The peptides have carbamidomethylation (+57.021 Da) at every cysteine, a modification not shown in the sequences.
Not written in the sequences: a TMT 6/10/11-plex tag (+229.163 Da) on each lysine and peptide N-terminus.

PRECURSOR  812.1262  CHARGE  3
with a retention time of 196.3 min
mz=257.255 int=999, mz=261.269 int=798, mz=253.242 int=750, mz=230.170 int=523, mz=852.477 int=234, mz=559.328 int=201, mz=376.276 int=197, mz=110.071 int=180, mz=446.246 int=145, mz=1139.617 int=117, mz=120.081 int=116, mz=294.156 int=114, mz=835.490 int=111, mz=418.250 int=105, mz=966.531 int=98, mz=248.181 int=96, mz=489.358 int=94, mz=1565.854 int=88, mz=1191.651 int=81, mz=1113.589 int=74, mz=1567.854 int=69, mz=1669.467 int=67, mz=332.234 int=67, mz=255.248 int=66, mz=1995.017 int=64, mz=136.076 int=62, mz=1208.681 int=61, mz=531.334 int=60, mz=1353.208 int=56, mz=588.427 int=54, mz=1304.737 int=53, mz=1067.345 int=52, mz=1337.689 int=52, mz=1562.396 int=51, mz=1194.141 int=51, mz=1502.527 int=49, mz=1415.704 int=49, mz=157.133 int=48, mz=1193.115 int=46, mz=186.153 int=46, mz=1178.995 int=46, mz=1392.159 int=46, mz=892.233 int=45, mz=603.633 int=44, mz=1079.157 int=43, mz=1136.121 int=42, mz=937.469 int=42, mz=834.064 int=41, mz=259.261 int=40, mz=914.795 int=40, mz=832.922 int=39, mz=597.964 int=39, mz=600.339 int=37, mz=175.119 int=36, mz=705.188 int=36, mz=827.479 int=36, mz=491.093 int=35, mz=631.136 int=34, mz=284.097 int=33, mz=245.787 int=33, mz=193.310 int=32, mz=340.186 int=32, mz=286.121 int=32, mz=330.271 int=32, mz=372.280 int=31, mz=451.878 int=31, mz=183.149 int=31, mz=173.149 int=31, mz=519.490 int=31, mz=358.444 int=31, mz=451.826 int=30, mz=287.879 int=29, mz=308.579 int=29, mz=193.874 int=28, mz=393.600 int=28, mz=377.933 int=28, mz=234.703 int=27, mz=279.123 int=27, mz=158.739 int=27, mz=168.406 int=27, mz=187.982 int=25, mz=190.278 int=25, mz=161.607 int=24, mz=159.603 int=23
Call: SELPGRPLELFMCSVLK [0.99]
Mods: only the fixed ones
Chemical formula: C104[13C]8H186N24[15N]2O29S2
Cleavages seen: 10 of 16
Measured neutral mass: 2433.357 Da
Order taken from the database: S1-E2, P4-R6, P7-E9, C13-S14
Marked peaks: 120.08 = imm F; 230.17 = intact tag; 340.19 = internal-ELP; 376.28 = y1; 418.25 = y5^2; 446.25 = b2; 489.36 = y2; 531.33 = a3; 559.33 = b3; 588.43 = y3; 600.34 = internal-PLELF; 835.49 = y5; 852.48 = b6-NH3; 966.53 = y6; 1113.59 = y7; 1191.65 = b9-NH3; 1208.68 = b9; 1304.74 = b10-NH3; 1565.85 = y11

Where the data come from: The origin of the sample is Mytilus galloprovincialis. The digesting enzyme was trypsin. MS used: LTQ Orbitrap Elite.